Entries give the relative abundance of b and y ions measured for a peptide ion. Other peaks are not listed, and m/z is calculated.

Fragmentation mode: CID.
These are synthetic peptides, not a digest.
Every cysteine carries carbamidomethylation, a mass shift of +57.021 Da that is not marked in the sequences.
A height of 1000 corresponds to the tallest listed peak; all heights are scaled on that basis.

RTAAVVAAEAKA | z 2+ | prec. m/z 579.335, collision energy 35
218.150 | 80 "y2"
258.156 | 20 "b2"
289.187 | 160 "y3"
299.687 | 20 "b6^2"
329.193 | 50 "b3"
330.190 | 10 "y7^2"
335.206 | 130 "b7^2"
370.724 | 140 "b8^2"
400.230 | 50 "b4"
418.230 | 20 "y4"
435.246 | 70 "b9^2"
450.761 | 20 "y10^2"
470.764 | 60 "b10^2"
489.267 | 40 "y5"
499.299 | 120 "b5"
534.812 | 20 "b11^2"
560.304 | 70 "y6"
598.367 | 200 "b6"
659.372 | 30 "y7"
669.404 | 220 "b7"
740.441 | 250 "b8"
758.441 | 10 "y8"
869.484 | 740 "b9"
940.521 | 1000 "b10"
1001.563 | 20 "y11"

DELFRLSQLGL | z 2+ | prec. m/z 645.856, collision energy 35
189.123 | 50 "y2"
245.077 | 130 "b2"
302.207 | 280 "y3"
358.161 | 140 "b3"
430.266 | 200 "y4"
431.227 | 30 "b7^2"
495.256 | 150 "b8^2"
505.229 | 80 "b4"
517.298 | 200 "y5"
523.821 | 330 "y9^2"
551.798 | 1000 "b9^2"
580.309 | 900 "b10^2"
588.343 | 20 "y10^2"
630.382 | 190 "y6"
661.330 | 280 "b5"
774.414 | 380 "b6"
786.483 | 260 "y7"
861.446 | 400 "b7"
933.552 | 260 "y8"
989.505 | 900 "b8"
1046.636 | 140 "y9"
1102.589 | 420 "b9"
1159.611 | 100 "b10"

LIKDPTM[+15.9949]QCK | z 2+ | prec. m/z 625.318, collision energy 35
227.175 | 40 "b2"
307.143 | 20 "y2"
355.270 | 50 "b3"
390.673 | 10 "y6^2"
435.202 | 30 "y3"
470.297 | 520 "b4"
512.234 | 1000 "y8^2"
552.265 | 10 "b9^2"
568.776 | 200 "y9^2"
582.237 | 30 "y4"
683.285 | 20 "y5"
780.338 | 970 "y6"
815.433 | 20 "b7"
895.365 | 580 "y7"
943.492 | 20 "b8"
1023.460 | 190 "y8"
1103.522 | 30 "b9"

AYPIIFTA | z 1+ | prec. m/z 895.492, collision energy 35
332.160 | 30 "b3"
445.245 | 140 "b4"
451.255 | 40 "y4"
558.329 | 490 "b5"
564.339 | 20 "y5"
661.392 | 910 "y6"
705.397 | 760 "b6"
806.445 | 1000 "b7"

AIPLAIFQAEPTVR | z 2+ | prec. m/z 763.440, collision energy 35
282.181 | 10 "b3"
395.265 | 20 "b4"
466.302 | 60 "b5"
472.288 | 530 "y4"
579.386 | 110 "b6"
601.330 | 230 "y5"
671.380 | 1000 "y12^2"
672.367 | 180 "y6"
726.455 | 80 "b7"
727.922 | 30 "y13^2"
800.426 | 100 "y7"
854.513 | 80 "b8"
925.551 | 200 "b9"
947.495 | 160 "y8"
1054.593 | 420 "b10"
1060.579 | 70 "y9"
1131.616 | 40 "y10"
1341.753 | 20 "y12"
1351.762 | 30 "b13"

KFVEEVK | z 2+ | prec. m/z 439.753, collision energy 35
147.113 | 69 "y1"
246.181 | 190 "y2"
276.171 | 52 "b2"
375.224 | 103 "y3"
375.705 | 34 "y6^2"
504.282 | 103 "b4"
603.335 | 328 "y5"
633.324 | 172 "b5"
732.393 | 190 "b6"
750.403 | 1000 "y6"

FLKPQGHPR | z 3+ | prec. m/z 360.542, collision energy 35
205.119 | 10 "y3^2"
233.630 | 240 "y4^2"
261.160 | 70 "b2"
272.172 | 140 "y2"
346.185 | 260 "y6^2"
404.727 | 40 "b7^2"
409.231 | 20 "y3"
410.233 | 1000 "y7^2"
466.775 | 340 "y8^2"
594.311 | 10 "y5"
691.363 | 90 "y6"

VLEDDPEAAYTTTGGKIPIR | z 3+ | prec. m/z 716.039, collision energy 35
213.160 | 30 "b2"
342.202 | 30 "b3"
385.256 | 10 "y3"
457.229 | 10 "b4"
498.340 | 20 "y4"
572.256 | 50 "b5"
603.846 | 20 "y11^2"
639.364 | 40 "y12^2"
674.883 | 20 "y13^2"
683.456 | 80 "y6"
787.930 | 290 "y15^2"
845.444 | 100 "y16^2"
902.957 | 270 "y17^2"
967.479 | 1000 "y18^2"
1024.021 | 60 "y19^2"

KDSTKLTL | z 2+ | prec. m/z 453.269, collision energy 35
233.150 | 310 "y2"
244.129 | 69 "b2"
331.161 | 69 "b3"
337.198 | 34 "b6^2"
346.234 | 69 "y3"
387.721 | 621 "b7^2"
389.221 | 69 "y7^2"
432.209 | 103 "b4"
474.329 | 34 "y4"
560.304 | 241 "b5"
575.376 | 69 "y5"
662.408 | 414 "y6"
673.388 | 276 "b6"
774.436 | 69 "b7"
777.435 | 1000 "y7"